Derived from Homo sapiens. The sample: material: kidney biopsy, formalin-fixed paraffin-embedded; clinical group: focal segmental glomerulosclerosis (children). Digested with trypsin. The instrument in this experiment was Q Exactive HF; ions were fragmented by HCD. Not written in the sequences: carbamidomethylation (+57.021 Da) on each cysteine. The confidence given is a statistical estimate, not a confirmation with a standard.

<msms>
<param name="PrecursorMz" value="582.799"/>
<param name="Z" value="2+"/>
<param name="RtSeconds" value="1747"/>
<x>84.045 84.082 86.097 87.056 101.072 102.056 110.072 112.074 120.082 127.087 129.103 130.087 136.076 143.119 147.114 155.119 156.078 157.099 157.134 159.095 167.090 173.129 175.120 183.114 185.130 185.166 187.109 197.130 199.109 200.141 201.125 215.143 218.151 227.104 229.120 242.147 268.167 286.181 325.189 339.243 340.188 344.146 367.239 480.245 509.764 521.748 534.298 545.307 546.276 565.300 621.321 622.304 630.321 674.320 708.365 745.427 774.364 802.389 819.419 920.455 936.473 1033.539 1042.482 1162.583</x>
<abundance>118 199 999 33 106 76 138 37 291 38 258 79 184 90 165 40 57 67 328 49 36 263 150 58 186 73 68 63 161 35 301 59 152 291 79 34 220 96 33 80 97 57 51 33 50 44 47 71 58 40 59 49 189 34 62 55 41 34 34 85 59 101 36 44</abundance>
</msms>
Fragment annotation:
m/z 84.082: imm K-NH3
m/z 86.097: imm L/I
m/z 120.082: imm F
m/z 129.103: y1-H2O
m/z 130.087: y1-NH3
m/z 147.114: y1
m/z 201.125: a2
m/z 229.120: b2
m/z 344.146: b3
m/z 534.298: y4
m/z 621.321: y5
m/z 708.365: y6
m/z 936.473: y8
Top candidate: DIDISSPE(me)FK (medium)